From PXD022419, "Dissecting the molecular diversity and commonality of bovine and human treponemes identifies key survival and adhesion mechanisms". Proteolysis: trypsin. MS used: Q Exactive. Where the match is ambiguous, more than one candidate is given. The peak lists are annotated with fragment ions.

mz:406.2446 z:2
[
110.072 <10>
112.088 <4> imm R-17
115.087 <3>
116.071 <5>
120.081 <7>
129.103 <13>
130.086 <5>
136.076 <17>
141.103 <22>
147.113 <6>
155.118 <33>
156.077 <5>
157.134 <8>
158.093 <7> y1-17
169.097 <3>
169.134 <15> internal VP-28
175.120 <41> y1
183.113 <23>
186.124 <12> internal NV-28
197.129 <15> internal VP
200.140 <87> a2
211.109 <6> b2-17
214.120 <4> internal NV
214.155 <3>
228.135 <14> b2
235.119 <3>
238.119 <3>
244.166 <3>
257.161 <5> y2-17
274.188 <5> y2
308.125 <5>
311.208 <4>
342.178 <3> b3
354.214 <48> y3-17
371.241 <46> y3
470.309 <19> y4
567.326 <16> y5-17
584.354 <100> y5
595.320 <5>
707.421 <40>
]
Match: NINVPVR
Confidence: firm, 99%
Calculated mass: 810.4712 Da
Share of listed intensity explained: 66%
Bond coverage: 5 of 6
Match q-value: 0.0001
Protein match: ABC transporter domain-containing protein (HMPREF9195_00634, A0AA87NU12)
Residues: 69-75
Order taken from the database: N1-I2